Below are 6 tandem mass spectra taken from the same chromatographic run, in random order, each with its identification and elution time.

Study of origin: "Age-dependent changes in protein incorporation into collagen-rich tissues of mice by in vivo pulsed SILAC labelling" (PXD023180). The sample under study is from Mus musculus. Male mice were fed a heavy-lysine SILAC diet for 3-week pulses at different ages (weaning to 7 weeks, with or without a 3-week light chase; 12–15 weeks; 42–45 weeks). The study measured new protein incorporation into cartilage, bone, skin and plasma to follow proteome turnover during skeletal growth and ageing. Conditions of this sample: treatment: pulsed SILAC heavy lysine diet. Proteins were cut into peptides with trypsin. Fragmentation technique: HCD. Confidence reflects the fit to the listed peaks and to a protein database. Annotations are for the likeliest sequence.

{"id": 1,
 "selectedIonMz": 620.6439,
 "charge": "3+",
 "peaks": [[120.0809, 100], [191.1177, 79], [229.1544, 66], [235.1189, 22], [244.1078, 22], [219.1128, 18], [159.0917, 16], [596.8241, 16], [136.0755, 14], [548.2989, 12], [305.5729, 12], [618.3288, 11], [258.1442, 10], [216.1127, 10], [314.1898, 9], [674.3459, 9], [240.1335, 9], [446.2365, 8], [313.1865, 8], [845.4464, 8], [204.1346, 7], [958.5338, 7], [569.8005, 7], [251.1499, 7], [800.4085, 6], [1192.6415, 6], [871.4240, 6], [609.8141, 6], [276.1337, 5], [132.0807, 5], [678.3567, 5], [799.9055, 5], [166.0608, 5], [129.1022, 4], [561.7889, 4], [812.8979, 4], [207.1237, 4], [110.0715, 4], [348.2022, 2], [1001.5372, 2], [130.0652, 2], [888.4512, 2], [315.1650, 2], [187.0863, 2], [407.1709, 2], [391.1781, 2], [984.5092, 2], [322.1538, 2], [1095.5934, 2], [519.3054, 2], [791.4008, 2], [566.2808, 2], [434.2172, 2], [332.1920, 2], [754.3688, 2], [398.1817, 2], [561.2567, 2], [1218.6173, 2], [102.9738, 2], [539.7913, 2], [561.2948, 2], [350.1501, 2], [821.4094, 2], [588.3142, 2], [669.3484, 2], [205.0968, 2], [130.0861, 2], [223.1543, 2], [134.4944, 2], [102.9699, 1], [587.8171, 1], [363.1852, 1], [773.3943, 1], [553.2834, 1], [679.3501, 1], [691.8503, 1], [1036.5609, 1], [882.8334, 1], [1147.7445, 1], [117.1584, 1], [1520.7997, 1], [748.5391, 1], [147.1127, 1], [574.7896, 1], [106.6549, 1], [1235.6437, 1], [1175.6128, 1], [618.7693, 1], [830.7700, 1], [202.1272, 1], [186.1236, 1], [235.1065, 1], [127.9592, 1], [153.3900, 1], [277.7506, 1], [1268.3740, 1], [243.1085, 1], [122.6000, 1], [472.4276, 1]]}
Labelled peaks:
m/z 147.1127: y1
m/z 204.1346: y2
m/z 332.1920: y3
m/z 446.2365: y4
m/z 561.2567: y5
m/z 674.3459: y6
m/z 888.4512: y8
m/z 1001.5372: y9
m/z 569.8005: y10^2
m/z 1235.6437: y11
m/z 618.3288: y11^2
m/z 821.4094: y14^2
m/z 219.1128: b2
m/z 276.1337: b3
m/z 129.1022: y1-H2O
m/z 130.0861: y1-NH3
m/z 186.1236: y2-H2O
m/z 315.1650: y3-NH3
m/z 871.4240: y8-NH3
m/z 984.5092: y9-NH3
m/z 1218.6173: y11-NH3
m/z 609.8141: y11-NH3^2
m/z 812.8979: y14-NH3^2
m/z 191.1177: a2
m/z 205.0968: FG internal
m/z 207.1237: PH-CO internal
m/z 216.1127: GW-CO internal
m/z 223.1543: HL-CO internal
m/z 235.1189: PH internal
m/z 243.1085: NQ internal
m/z 244.1078: GW internal
m/z 251.1499: HL internal
m/z 322.1538: WY-CO internal
m/z 348.2022: PHL internal
m/z 350.1501: WY internal
m/z 391.1781: FGW internal
m/z 398.1817: YPH internal
m/z 407.1709: GWY internal
m/z 110.0715: H immonium
m/z 120.0809: F immonium
m/z 136.0755: Y immonium
m/z 159.0917: W immonium
Candidates:
- AFGWYPHLGR[Deamidated]LDNQGK (0.90)
Elution time: 48.4 minutes

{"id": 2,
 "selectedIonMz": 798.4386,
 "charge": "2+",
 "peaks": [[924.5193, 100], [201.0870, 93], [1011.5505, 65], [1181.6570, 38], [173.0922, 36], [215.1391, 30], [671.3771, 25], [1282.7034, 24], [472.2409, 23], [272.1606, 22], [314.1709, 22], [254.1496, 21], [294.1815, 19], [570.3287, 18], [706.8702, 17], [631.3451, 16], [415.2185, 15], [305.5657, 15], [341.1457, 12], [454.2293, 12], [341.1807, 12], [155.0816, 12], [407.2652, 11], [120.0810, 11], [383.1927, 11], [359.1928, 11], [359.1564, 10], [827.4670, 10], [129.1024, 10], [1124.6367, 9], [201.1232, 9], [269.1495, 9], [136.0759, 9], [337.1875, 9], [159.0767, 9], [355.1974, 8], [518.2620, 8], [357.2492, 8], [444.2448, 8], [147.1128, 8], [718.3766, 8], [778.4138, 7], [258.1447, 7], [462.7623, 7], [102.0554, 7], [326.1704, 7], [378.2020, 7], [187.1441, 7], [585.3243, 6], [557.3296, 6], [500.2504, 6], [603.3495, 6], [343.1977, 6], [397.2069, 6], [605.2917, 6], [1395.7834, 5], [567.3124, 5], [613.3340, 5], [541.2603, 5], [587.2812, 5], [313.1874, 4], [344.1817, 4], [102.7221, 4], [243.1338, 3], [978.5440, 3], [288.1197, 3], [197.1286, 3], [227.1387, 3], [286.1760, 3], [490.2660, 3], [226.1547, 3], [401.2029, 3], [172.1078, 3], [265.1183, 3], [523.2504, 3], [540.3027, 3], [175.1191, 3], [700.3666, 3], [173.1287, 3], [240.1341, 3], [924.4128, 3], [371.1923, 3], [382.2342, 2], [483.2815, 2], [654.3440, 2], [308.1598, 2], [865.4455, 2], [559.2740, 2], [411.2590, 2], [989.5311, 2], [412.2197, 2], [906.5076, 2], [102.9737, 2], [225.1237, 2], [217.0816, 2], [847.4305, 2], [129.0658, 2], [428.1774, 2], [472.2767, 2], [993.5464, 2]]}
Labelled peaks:
m/z 147.1128: y1
m/z 294.1815: y2
m/z 407.2652: y3
m/z 570.3287: y4
m/z 671.3771: y5
m/z 827.4670: y7
m/z 924.5193: y8
m/z 462.7623: y8^2
m/z 1011.5505: y9
m/z 1124.6367: y10
m/z 1181.6570: y11
m/z 1282.7034: y12
m/z 1395.7834: y13
m/z 201.0870: b2
m/z 314.1709: b3
m/z 415.2185: b4
m/z 472.2409: b5
m/z 585.3243: b6
m/z 129.1024: y1-H2O
m/z 906.5076: y8-H2O
m/z 993.5464: y9-H2O
m/z 397.2069: b4-H2O
m/z 454.2293: b5-H2O
m/z 567.3124: b6-H2O
m/z 654.3440: b7-H2O
m/z 173.0922: a2
m/z 286.1760: a3
m/z 444.2448: a5
m/z 557.3296: a6
m/z 155.0816: PG internal
m/z 159.0767: TG internal
m/z 173.1287: LS-CO internal
m/z 187.1441: IT-CO internal
m/z 197.1286: IT-H2O internal
m/z 201.1232: LS internal
m/z 215.1391: IT internal
m/z 225.1237: EI-H2O internal
m/z 240.1341: GLS-H2O internal
m/z 243.1338: EI internal
m/z 254.1496: PGV internal
m/z 258.1447: GLS internal
m/z 265.1183: TY internal
m/z 272.1606: ITG internal
m/z 326.1704: EIT-H2O internal
m/z 341.1807: SPGV internal
m/z 344.1817: EIT internal
m/z 355.1974: GLSP internal
m/z 359.1928: TGLS internal
m/z 378.2020: TYL internal
m/z 401.2029: EITG internal
m/z 518.2620: PGVTY internal
m/z 631.3451: PGVTYL internal
m/z 102.0554: E immonium
m/z 120.0810: F immonium
m/z 136.0759: Y immonium
Candidates:
- AEITGLSPGVTYLFK (0.99)
Elution time: 58.2 minutes

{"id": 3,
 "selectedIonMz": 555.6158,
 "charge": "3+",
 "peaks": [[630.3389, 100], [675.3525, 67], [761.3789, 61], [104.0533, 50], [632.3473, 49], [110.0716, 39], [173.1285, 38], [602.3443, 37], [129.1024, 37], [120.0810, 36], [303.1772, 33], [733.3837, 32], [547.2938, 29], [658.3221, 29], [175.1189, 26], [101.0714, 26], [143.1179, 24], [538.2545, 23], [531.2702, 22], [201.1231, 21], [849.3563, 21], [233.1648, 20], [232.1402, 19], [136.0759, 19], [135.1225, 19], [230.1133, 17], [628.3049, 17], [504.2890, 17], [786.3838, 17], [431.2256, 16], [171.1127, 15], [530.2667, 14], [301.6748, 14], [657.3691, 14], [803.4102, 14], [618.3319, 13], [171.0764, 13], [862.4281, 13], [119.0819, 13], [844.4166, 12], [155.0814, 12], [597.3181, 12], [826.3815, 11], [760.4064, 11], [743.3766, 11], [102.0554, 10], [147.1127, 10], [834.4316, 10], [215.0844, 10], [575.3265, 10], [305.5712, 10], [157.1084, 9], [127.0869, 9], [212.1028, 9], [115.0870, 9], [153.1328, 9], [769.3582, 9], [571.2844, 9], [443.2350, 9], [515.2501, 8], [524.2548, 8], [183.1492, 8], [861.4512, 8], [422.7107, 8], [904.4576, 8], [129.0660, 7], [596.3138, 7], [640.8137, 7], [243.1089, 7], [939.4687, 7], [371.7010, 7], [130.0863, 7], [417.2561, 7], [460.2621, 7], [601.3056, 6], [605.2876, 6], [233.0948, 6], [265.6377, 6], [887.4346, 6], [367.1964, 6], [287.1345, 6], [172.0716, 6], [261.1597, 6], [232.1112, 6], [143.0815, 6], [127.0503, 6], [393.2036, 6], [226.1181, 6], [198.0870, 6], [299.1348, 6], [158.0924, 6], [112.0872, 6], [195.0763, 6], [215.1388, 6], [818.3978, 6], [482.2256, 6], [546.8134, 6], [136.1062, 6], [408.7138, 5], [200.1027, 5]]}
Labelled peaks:
m/z 175.1189: y1
m/z 232.1402: y2
m/z 303.1772: y3
m/z 460.2621: y4
m/z 547.2938: y5
m/z 618.3319: y6
m/z 675.3525: y7
m/z 803.4102: y8
m/z 904.4576: y9
m/z 531.2702: b5
m/z 630.3389: b6
m/z 761.3789: b7
m/z 862.4281: b8
m/z 524.2548: b10^2
m/z 157.1084: y1-H2O
m/z 158.0924: y1-NH3
m/z 443.2350: y4-NH3
m/z 530.2667: y5-NH3
m/z 265.6377: y5-NH3^2
m/z 601.3056: y6-NH3
m/z 658.3221: y7-NH3
m/z 786.3838: y8-NH3
m/z 393.2036: y8-H2O^2
m/z 887.4346: y9-NH3
m/z 844.4166: b8-H2O
m/z 422.7107: b8-H2O^2
m/z 515.2501: b10-H2O^2
m/z 602.3443: a6
m/z 733.3837: a7
m/z 834.4316: a8
m/z 287.1345: TQG internal
m/z 101.0714: Q immonium
m/z 104.0533: M immonium
m/z 112.0872: R-NH3 immonium
Candidates:
- MRVSGVMTQGASR[Deamidated]AGR (0.90)
Elution time: 29.2 minutes

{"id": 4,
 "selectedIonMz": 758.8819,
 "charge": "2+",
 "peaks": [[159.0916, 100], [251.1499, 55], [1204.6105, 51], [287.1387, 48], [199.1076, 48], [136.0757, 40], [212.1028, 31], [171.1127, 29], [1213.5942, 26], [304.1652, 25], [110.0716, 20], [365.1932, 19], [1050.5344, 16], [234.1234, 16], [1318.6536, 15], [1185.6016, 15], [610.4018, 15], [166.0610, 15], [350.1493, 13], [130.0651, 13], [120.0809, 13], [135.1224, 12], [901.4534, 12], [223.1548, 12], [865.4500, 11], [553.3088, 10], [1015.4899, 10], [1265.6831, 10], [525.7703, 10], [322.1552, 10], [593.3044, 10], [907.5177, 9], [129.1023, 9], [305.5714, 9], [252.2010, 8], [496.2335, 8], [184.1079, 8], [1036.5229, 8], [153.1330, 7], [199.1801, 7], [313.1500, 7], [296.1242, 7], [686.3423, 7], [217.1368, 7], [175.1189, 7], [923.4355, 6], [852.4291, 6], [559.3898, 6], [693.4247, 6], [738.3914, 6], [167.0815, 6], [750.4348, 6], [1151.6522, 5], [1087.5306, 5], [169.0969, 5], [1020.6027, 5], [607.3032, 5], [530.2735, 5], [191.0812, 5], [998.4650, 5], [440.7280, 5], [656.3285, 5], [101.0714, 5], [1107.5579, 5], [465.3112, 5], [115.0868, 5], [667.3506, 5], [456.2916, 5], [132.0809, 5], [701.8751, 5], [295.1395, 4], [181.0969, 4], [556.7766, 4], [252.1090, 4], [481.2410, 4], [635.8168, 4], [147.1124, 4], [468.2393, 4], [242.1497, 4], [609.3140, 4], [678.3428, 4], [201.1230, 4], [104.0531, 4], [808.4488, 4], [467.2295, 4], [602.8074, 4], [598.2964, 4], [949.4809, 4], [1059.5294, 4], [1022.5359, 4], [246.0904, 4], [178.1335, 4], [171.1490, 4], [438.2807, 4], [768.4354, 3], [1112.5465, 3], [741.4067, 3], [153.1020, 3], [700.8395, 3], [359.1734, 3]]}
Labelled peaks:
m/z 304.1652: y2
m/z 467.2295: y3
m/z 923.4355: y7
m/z 1036.5229: y8
m/z 1107.5579: y9
m/z 1204.6105: y10
m/z 602.8074: y10^2
m/z 1318.6536: y11
m/z 199.1076: b2
m/z 313.1500: b3
m/z 481.2410: b5
m/z 865.4500: b8
m/z 1050.5344: b10
m/z 525.7703: b10^2
m/z 1213.5942: b11
m/z 607.3032: b11^2
m/z 181.0969: b2-H2O
m/z 295.1395: b3-H2O
m/z 296.1242: b3-NH3
m/z 598.2964: b11-H2O^2
m/z 171.1127: a2
m/z 1022.5359: a10
m/z 1185.6016: a11
m/z 169.0969: PA internal
m/z 184.1079: PN-CO internal
m/z 212.1028: PN internal
m/z 322.1552: YW-CO internal
m/z 350.1493: YW internal
m/z 438.2807: PALR internal
m/z 553.3088: PALRN[Deamidated] internal
m/z 101.0714: Q immonium
m/z 136.0757: Y immonium
m/z 159.0916: W immonium
Candidates:
- TPNPALRN[Deamidated]GQYWV (0.98)
Elution time: 48.0 minutes

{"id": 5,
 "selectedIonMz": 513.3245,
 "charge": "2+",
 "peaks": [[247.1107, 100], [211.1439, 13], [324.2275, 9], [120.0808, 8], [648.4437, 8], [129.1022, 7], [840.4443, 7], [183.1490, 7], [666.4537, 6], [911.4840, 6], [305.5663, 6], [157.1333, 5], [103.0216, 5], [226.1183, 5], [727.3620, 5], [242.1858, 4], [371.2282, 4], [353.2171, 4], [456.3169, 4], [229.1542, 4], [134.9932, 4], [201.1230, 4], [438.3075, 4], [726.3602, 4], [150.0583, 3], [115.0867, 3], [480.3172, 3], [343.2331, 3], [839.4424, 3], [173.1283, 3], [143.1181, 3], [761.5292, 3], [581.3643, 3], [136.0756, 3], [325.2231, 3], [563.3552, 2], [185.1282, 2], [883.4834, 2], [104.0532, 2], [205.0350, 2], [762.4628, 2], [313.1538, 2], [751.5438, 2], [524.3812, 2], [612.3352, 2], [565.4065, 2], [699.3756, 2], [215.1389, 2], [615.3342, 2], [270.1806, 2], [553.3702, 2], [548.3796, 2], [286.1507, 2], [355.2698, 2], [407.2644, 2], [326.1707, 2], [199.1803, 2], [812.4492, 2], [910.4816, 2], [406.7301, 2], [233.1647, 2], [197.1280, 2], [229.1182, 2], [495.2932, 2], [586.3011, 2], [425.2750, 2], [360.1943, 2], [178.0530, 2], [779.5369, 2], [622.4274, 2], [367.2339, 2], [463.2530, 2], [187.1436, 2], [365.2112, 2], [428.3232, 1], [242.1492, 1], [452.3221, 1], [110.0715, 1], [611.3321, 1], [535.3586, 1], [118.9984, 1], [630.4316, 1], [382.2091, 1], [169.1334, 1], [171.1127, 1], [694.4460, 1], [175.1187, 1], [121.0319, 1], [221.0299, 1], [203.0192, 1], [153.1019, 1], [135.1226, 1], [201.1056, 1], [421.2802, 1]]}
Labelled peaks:
m/z 150.0583: y1
m/z 247.1107: y2
m/z 360.1943: y3
m/z 242.1858: b2
m/z 343.2331: b3
m/z 456.3169: b4
m/z 553.3702: b5
m/z 666.4537: b6
m/z 779.5369: b7
m/z 325.2231: b3-H2O
m/z 438.3075: b4-H2O
m/z 535.3586: b5-H2O
m/z 648.4437: b6-H2O
m/z 761.5292: b7-H2O
m/z 428.3232: a4
m/z 751.5438: a7
m/z 183.1490: IP-CO internal
m/z 187.1436: TI-CO internal
m/z 197.1280: TI-H2O internal
m/z 211.1439: IP internal
m/z 215.1389: TI internal
m/z 324.2275: IPI internal
m/z 421.2802: PIIP internal
m/z 425.2750: TIPI internal
m/z 104.0532: M immonium
Candidates:
- LKTIPIIPM (0.99)
Elution time: 53.9 minutes

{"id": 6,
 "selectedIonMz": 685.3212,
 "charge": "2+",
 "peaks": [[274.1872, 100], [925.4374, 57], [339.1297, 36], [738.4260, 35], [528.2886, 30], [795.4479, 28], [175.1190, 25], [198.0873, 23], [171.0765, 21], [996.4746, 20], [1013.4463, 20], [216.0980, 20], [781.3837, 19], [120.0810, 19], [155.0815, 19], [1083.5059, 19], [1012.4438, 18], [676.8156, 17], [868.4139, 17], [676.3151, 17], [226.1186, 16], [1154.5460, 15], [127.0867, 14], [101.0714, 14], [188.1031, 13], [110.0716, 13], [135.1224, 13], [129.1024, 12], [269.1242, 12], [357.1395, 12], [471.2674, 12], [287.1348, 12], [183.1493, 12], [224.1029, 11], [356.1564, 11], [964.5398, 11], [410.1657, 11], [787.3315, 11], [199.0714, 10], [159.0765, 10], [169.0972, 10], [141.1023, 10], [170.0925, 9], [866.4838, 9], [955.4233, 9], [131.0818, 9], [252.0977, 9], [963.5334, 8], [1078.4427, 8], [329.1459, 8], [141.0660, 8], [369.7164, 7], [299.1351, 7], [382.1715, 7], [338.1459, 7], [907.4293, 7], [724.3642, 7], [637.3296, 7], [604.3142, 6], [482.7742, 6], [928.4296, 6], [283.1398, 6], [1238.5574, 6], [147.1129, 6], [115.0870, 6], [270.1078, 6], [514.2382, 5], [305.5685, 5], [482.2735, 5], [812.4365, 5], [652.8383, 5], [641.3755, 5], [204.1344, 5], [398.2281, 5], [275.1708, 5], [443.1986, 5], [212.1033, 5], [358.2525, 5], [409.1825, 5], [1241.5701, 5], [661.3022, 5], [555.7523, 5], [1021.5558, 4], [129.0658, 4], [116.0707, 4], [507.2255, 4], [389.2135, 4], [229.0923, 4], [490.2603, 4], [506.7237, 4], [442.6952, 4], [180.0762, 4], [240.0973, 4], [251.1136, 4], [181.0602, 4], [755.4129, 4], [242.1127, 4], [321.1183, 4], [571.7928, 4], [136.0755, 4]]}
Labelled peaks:
m/z 175.1190: y1
m/z 274.1872: y2
m/z 389.2135: y3
m/z 490.2603: y4
m/z 637.3296: y5
m/z 724.3642: y6
m/z 781.3837: y7
m/z 868.4139: y8
m/z 925.4374: y9
m/z 996.4746: y10
m/z 1083.5059: y11
m/z 1154.5460: y12
m/z 1241.5701: y13
m/z 216.0980: b2
m/z 287.1348: b3
m/z 907.4293: y9-H2O
m/z 198.0873: b2-H2O
m/z 199.0714: b2-NH3
m/z 269.1242: b3-H2O
m/z 270.1078: b3-NH3
m/z 356.1564: b4-H2O
m/z 357.1395: b4-NH3
m/z 1078.4427: b12-H2O
m/z 101.0714: a1
m/z 188.1031: a2
m/z 676.3151: parent-H2O^2
m/z 129.0658: AG internal
m/z 131.0818: SA-CO internal
m/z 141.0660: SA-H2O internal
m/z 159.0765: SA internal
m/z 120.0810: F immonium
m/z 676.8156: parent-H2O^2 iso1
Candidates:
- QSASAGSGSFTDVR (0.99)
Elution time: 29.6 minutes